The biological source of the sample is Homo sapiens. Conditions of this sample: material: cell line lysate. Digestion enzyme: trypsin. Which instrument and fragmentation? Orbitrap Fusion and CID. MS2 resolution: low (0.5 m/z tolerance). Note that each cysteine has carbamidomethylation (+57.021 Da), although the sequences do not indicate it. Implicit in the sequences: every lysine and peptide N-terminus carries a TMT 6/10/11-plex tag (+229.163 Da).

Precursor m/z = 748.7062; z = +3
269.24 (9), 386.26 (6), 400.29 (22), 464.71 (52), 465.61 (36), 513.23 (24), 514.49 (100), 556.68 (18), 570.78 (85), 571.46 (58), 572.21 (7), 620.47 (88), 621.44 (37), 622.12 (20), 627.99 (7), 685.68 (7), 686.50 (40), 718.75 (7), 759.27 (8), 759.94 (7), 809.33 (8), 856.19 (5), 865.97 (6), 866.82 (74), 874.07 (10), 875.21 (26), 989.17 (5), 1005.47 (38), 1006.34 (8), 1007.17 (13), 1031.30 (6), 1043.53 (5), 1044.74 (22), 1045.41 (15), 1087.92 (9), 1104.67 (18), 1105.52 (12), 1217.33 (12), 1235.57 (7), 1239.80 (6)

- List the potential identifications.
    TPFSHEVIVMDMDPFLH, 99%

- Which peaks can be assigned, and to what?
  269.24 y2, 513.23 y4, 759.27 y6, 874.07 y7, 1005.47 y8, 1104.67 y9, 1217.33 y10, 464.71 b6²⁺, 514.49 b7²⁺, 570.78 b8²⁺, 1239.80 b9, 620.47 b9²⁺, 685.68 b10²⁺, 809.33 b12²⁺, 866.82 b13²⁺, 1044.74 b16²⁺, 856.19 y7-H2O, 400.29 b5²⁺ or a2, 1006.34 y8+i, 1105.52 y9+i